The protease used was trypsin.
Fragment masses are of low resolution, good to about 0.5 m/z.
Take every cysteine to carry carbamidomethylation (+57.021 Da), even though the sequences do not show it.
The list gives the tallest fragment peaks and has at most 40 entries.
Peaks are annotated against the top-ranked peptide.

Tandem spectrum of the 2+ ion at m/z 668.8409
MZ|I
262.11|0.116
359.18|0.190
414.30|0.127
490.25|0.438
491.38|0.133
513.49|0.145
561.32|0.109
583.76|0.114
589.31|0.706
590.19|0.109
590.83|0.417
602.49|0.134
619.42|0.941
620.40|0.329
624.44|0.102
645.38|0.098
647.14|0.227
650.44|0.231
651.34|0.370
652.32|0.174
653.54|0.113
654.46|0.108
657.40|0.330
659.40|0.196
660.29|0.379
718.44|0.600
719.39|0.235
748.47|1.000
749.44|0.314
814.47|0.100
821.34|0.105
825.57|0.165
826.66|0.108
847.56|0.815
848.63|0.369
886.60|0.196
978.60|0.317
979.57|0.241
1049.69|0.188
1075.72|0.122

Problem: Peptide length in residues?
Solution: 12 residues in total.

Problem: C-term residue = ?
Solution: The residue is arginine (R).

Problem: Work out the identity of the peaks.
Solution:
* 262.11 = y2
* 619.42 = y5
* 748.47 = y6
* 847.56 = y7
* 978.60 = y8
* 1049.69 = y9
* 590.83 = y10²⁺
* 359.18 = b4
* 490.25 = b5
* 589.31 = b6
* 718.44 = b7
* 1075.72 = b10
* 602.49 = y5-NH3
* 561.32 = a6
* 660.29 = parent-H2O²⁺
* 491.38 = b5+i
* 590.19 = b6+i
* 620.40 = y5+i
* 719.39 = b7+i
* 749.44 = y6+i
* 848.63 = y7+i
* 979.57 = y8+i

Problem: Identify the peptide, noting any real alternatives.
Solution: GVMAMVEPFISR
Estimated confidence: 99%

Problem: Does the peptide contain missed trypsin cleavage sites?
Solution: Missed sites: 0.

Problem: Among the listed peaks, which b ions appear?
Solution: b4, b5, b6, b7 and b10.